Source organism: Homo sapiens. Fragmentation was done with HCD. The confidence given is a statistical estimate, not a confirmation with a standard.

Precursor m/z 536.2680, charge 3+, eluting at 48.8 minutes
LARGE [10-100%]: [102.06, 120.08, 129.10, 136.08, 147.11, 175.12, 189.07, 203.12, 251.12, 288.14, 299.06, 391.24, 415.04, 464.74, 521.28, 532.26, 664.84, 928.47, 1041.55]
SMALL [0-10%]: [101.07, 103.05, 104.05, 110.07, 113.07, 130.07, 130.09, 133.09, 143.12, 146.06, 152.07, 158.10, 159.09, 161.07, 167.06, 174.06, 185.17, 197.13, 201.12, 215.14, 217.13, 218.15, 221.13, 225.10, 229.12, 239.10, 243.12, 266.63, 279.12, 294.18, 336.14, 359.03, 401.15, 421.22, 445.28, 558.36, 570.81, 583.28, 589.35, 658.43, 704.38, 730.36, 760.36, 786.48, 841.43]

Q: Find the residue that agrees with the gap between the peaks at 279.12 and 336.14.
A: Peak-to-peak difference 57.02; matches glycine (G), residue mass 57.02.

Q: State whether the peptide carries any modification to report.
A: Nope.

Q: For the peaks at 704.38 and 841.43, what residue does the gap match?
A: For a gap of 137.05, the match is histidine (H), with residue mass 137.06.

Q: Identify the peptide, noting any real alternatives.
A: FMGMVISHDMLLGR (prob. 99%)

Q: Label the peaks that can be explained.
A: 120.08 is Imm-F; 251.12 is a2; 664.84 is y12++; 928.47 is y8; 288.14 is internal GMV; 189.07 is internal MG; 464.74 is y8++; 1041.55 is y9; 521.28 is y9++; 175.12 is y1; 589.35 is y5; 704.38 is y6; 110.07 is Imm-H; 421.22 is y7++; 841.43 is y7; 104.05 is Imm-M; 201.12 is internal IS; 570.81 is y10++; 730.36 is y13++; 336.14 is b3; 225.10 is internal SH; 279.12 is b2; 161.07 is internal MG-CO

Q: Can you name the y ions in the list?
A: y1, y5, y6, y7, y8, y9, y10, y12 and y13.

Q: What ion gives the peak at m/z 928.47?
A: The annotation at m/z 928.47 is y8, which stands for the last 8 residues (SHDMLLGR), charge 1+.

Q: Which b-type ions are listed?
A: b2 and b3.